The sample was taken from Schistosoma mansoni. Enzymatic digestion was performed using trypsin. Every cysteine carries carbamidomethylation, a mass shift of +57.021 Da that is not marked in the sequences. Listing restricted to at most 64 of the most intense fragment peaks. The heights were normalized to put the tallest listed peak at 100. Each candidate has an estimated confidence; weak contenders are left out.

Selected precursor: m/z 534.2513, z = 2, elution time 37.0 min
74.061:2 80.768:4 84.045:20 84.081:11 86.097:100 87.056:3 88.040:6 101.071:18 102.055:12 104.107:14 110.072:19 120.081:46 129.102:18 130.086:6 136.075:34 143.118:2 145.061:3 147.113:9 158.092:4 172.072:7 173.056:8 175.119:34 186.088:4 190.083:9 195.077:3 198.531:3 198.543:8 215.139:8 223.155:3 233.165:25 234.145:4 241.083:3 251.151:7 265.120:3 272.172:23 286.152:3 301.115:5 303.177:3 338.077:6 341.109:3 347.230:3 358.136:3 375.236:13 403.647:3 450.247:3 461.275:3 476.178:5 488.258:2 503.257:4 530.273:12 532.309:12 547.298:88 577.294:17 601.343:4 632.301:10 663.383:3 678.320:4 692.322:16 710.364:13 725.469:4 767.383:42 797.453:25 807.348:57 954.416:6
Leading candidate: DGQGYPFQR
Estimated confidence: near certain, 99%
Lower-ranked matches: nothing close
Mods: none
Calculated monoisotopic mass: 1066.4832 Da
Matched intensity: 40%
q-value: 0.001
Source protein: Hemicentin-1 (A0A5K4FDL1)
Taxon: Schistosoma mansoni
Residues the ladder does not order: D1-G2
Labelled peaks:
74.061 2 ?
80.768 4 ?
84.045 20 immonium Q-NH3
84.081 11 ?
86.097 100 ?
87.056 3 ?
88.040 6 a1
101.071 18 immonium Q
102.055 12 ?
104.107 14 ?
110.072 19 ?
120.081 46 immonium F
129.102 18 ?
130.086 6 ?
136.075 34 immonium Y
143.118 2 ?
145.061 3 a2
147.113 9 ?
158.092 4 y1-NH3
172.072 7 ?
173.056 8 b2
175.119 34 y1
186.088 4 ?
190.083 9 ?
195.077 3 ?
198.531 3 ?
198.543 8 ?
215.139 8 ?
223.155 3 ?
233.165 25 ?
234.145 4 ?
241.083 3 ?
251.151 7 ?
265.120 3 ?
272.172 23 ?
286.152 3 y2-NH3
301.115 5 b3
303.177 3 y2
338.077 6 ?
341.109 3 b4-NH3
347.230 3 ?
358.136 3 b4
375.236 13 ?
403.647 3 ?
450.247 3 y3
461.275 3 ?
476.178 5 ?
488.258 2 ?
503.257 4 ?
530.273 12 y4-NH3
532.309 12 ?
547.298 88 y4
577.294 17 ?
601.343 4 ?
632.301 10 ?
663.383 3 ?
678.320 4 ?
692.322 16 ?
710.364 13 y5
725.469 4 ?
767.383 42 y6
797.453 25 ?
807.348 57 ?
954.416 6 ?